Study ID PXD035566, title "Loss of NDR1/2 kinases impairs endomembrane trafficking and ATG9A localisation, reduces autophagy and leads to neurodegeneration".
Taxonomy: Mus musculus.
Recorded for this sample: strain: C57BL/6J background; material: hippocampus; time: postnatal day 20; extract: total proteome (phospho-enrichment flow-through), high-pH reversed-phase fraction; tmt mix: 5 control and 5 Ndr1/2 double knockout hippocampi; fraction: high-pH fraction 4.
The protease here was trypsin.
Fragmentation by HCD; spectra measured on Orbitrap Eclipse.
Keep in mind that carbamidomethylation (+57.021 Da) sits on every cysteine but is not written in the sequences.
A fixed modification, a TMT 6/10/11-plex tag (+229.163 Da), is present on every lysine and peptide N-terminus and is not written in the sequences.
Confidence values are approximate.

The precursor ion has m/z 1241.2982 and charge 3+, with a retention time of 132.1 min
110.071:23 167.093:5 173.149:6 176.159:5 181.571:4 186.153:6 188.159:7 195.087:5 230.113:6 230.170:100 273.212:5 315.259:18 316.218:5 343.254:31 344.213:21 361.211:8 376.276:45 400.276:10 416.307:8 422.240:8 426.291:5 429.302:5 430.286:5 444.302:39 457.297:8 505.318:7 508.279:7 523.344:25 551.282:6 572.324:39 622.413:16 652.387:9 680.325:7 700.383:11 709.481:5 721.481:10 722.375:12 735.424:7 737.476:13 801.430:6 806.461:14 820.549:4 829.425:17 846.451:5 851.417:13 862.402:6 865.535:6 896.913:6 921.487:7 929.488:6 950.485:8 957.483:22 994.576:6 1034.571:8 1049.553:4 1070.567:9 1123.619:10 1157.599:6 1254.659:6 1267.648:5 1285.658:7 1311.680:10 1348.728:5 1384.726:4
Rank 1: LTPPVQEEMGHCDSVYLSEVGDTQVVVFK
Confidence: very high, 99%
Modifications: only the fixed ones; Precursor mass error: -1.5 ppm; Backbone bonds with an ion: 14 of 28; Neutral mass: 3720.873 Da; Stretches of unproven order: P3-V5, H11-D13, S14-Q24
Peak labels:
110.071 23 imm H
167.093 5 unassigned
173.149 6 unassigned
176.159 5 unassigned
181.571 4 unassigned
186.153 6 unassigned
188.159 7 unassigned
195.087 5 unassigned
230.113 6 unassigned
230.170 100 whole tag
273.212 5 unassigned
315.259 18 a1
316.218 5 unassigned
343.254 31 b1
344.213 21 unassigned
361.211 8 unassigned
376.276 45 y1
400.276 10 unassigned
416.307 8 a2
422.240 8 PPVQ internal
426.291 5 b2-18
429.302 5 unassigned
430.286 5 unassigned
444.302 39 b2
457.297 8 unassigned
505.318 7 unassigned
508.279 7 unassigned
523.344 25 y2
551.282 6 PPVQE internal
572.324 39 unassigned
622.413 16 y3
652.387 9 unassigned
680.325 7 PPVQEE internal
700.383 11 unassigned
709.481 5 a5
721.481 10 y4
722.375 12 unassigned
735.424 7 unassigned
737.476 13 b5
801.430 6 unassigned
806.461 14 unassigned
820.549 4 y5
829.425 17 unassigned
846.451 5 unassigned
851.417 13 unassigned
862.402 6 b13(2+)
865.535 6 b6
896.913 6 b14-18(2+)
921.487 7 unassigned
929.488 6 unassigned
950.485 8 unassigned
957.483 22 unassigned
994.576 6 b7
1034.571 8 unassigned
1049.553 4 unassigned
1070.567 9 unassigned
1123.619 10 b8
1157.599 6 unassigned
1254.659 6 b9
1267.648 5 unassigned
1285.658 7 unassigned
1311.680 10 b10
1348.728 5 unassigned
1384.726 4 unassigned
Further peaks fit a co-eluting peptide: NLDQEQLSQVLDAM(ox)FEK [z=2] - b2 457.297, y2 505.318, b3 572.324, y3 652.387, b4 700.383, b5 829.425, b6 957.483, b7 1070.567, b8 1157.599, b9 1285.658, b10 1384.726